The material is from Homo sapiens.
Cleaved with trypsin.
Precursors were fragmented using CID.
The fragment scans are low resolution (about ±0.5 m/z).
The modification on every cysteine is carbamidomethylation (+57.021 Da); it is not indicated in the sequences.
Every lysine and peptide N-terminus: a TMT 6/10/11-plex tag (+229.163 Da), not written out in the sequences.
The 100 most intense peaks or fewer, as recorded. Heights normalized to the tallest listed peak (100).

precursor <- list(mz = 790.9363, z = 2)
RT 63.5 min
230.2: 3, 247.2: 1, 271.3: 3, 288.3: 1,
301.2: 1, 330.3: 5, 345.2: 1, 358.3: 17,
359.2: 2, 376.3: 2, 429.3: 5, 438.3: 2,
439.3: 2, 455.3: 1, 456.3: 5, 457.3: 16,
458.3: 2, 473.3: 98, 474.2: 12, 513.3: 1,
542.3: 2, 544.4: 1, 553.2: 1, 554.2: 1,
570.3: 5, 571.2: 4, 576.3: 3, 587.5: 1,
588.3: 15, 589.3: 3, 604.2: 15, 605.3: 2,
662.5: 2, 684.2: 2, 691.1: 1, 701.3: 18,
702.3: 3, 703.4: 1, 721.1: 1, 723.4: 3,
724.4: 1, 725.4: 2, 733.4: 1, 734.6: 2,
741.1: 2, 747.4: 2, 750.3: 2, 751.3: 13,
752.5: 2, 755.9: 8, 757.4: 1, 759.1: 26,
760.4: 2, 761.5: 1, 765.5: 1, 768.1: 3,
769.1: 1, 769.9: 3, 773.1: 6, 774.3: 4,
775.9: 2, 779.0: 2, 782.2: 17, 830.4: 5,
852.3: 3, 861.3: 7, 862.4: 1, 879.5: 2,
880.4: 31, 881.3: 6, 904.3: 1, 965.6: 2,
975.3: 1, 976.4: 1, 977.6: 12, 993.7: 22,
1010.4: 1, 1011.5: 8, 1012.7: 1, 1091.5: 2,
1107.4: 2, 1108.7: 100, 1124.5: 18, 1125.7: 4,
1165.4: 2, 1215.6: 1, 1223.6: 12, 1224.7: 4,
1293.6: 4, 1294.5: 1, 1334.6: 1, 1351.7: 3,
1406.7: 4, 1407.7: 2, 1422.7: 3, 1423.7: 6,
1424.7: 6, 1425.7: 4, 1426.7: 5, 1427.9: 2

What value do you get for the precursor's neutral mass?
With 1.00728 as the proton mass, (m/z − 1.00728) × 2 = 1579.858 Da.

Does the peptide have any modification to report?
No reportable modification.

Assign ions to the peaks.
y1-H2O+ (358.3); y1+ (376.3); b2-H2O+ (456.3); y2-H2O+ (473.3); y3+ (604.2); y3+ 13C (605.3); y4+ (751.3); y4+ 13C (752.5); precursor-H2O++ (782.2); b5+ (830.4); y5-H2O+ (861.3); b6+ or y6-NH3+ (977.6)

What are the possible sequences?
DELDQFLDK 95%

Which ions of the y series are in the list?
y1, y3 and y4.